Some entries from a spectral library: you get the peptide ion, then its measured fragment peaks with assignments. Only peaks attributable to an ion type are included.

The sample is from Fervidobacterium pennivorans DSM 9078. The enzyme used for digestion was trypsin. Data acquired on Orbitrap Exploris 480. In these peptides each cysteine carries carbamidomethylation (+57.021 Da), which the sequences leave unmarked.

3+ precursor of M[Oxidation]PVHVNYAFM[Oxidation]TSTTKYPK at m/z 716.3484
120.081 100 immonium F
129.102 43 y1-H2O
136.075 69 immonium Y
147.114 14 y1
181.098 14 b2-CH4SO
244.165 68 y2
245.095 13 b2
344.164 21 b3
407.231 21 y3
429.202 37 b7^2+
464.721 25 b8^2+
465.220 28 b8^2+ isotope
536.773 18 y9^2+
538.257 15 b9^2+
694.328 24 b6
824.453 28 y7
857.403 30 b7
864.432 21 b8-CH4SO
925.503 51 y8
928.435 58 b8
1008.537 30 y9-CH4SO
1075.490 16 b9
Reliability: 0.99